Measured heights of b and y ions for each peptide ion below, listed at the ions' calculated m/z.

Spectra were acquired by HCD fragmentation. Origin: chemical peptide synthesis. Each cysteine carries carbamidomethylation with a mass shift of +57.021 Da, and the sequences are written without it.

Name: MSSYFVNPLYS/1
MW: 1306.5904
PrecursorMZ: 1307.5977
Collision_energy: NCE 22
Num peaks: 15
269.113 1 y2
382.197 1 y3
469.175 2 b4
479.250 52 y4
593.293 71 y5
616.244 10 b5
692.361 9 y6
715.312 21 b6
829.355 84 b7
839.430 10 y7
926.408 8 b8
1002.493 5 y8
1039.492 46 b9
1089.525 4 y9
1202.555 100 b10

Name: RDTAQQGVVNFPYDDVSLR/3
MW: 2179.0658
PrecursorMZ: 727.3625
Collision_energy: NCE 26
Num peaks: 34
175.119 2 y1
286.643 1 b5 2+
288.203 1 y2
350.672 4 b6 2+
373.183 1 b3
375.235 4 y3
379.183 24 b7 2+
428.717 22 b8 2+
434.214 1 y7 2+
444.220 3 b4
474.303 4 y4
478.251 10 b9 2+
482.740 43 y8 2+
535.273 9 b10 2+
556.275 14 y9 2+
572.279 8 b5
589.330 5 y5
608.807 47 b11 2+
613.296 1 y10 2+
657.333 1 b12 2+
662.830 2 y11 2+
700.337 8 b6
704.357 8 y6
757.359 25 b7
804.904 1 y14 2+
856.427 39 b8
867.421 12 y7
955.496 16 b9
964.473 100 y8
1069.538 16 b10
1111.542 12 y9
1216.607 13 b11
1225.585 18 y10
1324.653 7 y11

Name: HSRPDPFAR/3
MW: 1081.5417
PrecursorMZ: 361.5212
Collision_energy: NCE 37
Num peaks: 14
175.119 72 y1
191.103 3 b3 2+
225.098 8 b2
239.630 2 b4 2+
245.642 2 y4 2+
246.156 13 y2
297.143 28 b5 2+
345.670 5 b6 2+
393.224 15 y3
473.249 17 y8 2+
490.277 100 y4
593.279 4 b5
605.304 3 y5
702.357 6 y6

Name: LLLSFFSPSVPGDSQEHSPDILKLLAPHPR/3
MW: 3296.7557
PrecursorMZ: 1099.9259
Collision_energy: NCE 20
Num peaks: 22
175.119 6 y1
227.175 23 b2
272.172 11 y2
340.259 7 b3
427.292 9 b4
506.283 5 y4
574.360 14 b5
577.320 7 y5
721.428 17 b6
728.935 8 y13 2+
808.460 21 b7
921.457 5 b17 2+
969.531 23 y17 2+
1055.556 5 y19 2+
1104.082 89 y20 2+
1245.659 100 y23 2+
1245.688 100 b12
1289.175 56 y24 2+
1360.715 4 b13
1362.709 37 y25 2+
1436.243 6 y26 2+
1479.759 15 y27 2+

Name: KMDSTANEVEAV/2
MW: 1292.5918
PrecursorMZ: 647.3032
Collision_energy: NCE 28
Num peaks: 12
118.086 34 y1
189.123 57 y2
439.190 31 b8 2+
488.724 15 b9 2+
553.245 14 b10 2+
563.249 6 b5
634.286 14 b6
748.329 9 b7
877.372 100 b8
976.440 65 b9
1105.483 90 b10
1176.520 25 b11

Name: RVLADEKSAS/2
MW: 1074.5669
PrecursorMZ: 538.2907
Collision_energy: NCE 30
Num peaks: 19
106.050 4 y1
177.087 10 y2
256.177 4 b2
264.119 12 y3
369.261 11 b3
392.214 10 y4
406.735 12 b7 2+
440.298 14 b4
450.251 85 b8 2+
485.769 100 b9 2+
521.257 26 y5
555.325 82 b5
636.284 1 y6
684.367 70 b6
707.321 2 y7
812.462 60 b7
820.405 1 y8
899.495 5 b8
919.473 1 y9

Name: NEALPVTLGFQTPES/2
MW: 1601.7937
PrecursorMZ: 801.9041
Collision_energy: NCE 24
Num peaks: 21
235.092 3 y2
244.093 34 b2
315.130 87 b3
332.145 100 y3
428.214 42 b4
433.193 25 y4
525.267 3 b5
561.251 5 y5
624.335 11 b6
708.320 3 y6
725.383 11 b7
765.341 17 y7
838.467 16 b8
878.425 10 y8
895.488 5 b9
979.473 12 y9
1042.557 6 b10
1170.615 8 b11
1175.594 52 y11
1271.663 20 b12
1288.678 3 y12

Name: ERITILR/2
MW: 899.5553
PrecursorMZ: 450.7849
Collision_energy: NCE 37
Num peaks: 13
175.119 100 y1
250.645 2 b4 2+
286.151 18 b2
288.203 17 y2
308.213 1 y5 2+
386.264 52 y6 2+
399.235 3 b3
401.287 20 y3
500.283 29 b4
502.335 66 y4
613.367 38 b5
615.419 54 y5
726.451 12 b6